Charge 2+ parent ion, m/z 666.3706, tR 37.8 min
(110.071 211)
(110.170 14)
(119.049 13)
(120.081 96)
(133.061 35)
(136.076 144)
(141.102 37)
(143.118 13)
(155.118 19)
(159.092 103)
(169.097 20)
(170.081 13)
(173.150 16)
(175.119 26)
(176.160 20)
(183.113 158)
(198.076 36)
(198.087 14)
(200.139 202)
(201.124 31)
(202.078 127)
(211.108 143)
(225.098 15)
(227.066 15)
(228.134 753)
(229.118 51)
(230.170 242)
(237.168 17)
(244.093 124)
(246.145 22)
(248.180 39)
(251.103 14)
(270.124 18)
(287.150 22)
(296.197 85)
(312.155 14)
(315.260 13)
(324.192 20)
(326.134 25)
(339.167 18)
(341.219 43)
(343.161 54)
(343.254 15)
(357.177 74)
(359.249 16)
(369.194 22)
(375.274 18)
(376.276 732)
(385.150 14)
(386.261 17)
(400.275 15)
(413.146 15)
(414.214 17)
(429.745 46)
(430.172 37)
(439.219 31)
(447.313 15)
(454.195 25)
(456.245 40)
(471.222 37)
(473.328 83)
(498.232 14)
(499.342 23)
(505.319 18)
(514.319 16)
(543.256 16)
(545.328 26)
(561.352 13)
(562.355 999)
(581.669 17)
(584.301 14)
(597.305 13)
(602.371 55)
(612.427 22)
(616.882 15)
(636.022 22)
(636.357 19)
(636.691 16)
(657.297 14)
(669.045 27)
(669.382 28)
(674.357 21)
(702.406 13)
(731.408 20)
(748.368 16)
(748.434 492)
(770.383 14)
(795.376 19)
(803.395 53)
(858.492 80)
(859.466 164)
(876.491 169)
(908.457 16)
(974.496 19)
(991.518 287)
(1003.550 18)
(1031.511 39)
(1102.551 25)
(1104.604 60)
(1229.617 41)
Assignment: LNIDQWWK[+229.1629]
ID confidence: 0.99
Lower-ranked matches: nothing close
PTMs: a TMT 6/10/11-plex tag on K8 | Chemical formula: C61[13C]4H95N14[15N]O15 | Precursor error: +2.2 ppm | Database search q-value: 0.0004 | Observed mass: 1330.727 Da | Order not shown by the fragments: L1-N2
Fragment assignments: 562.355 y2; 228.134 b2; 376.276 y1; 748.434 y3; 991.518 y5; 230.170 tag ion; 200.139 a2; 876.491 y4; 859.466 y4-NH3; 211.108 b2-NH3; 244.093 internal DQ; 159.092 imm(W); 357.177 internal IDQ; 1104.604 y6; 343.161 internal NID; 229.118 internal ID; 341.219 b3; 456.245 b4; 471.222 internal NIDQ; 430.172 internal DQW; 201.124 internal ID-CO; 439.219 b4-NH3; 545.328 y2-NH3; 324.192 b3-NH3; 731.408 y3-NH3; 974.496 y5-NH3; 359.249 y1-NH3; 543.256 internal IDQW; 584.301 b5; 770.383 b6

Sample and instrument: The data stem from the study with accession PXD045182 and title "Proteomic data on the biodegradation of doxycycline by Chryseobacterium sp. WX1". Sample species: Chryseobacterium sp. P567. Sample conditions: strain: WX1; material: cells; time: 24 h; medium: doxycycline degradation medium. Cleavage enzyme: trypsin. Spectra were acquired by HCD fragmentation; the instrument was Orbitrap Exploris 480.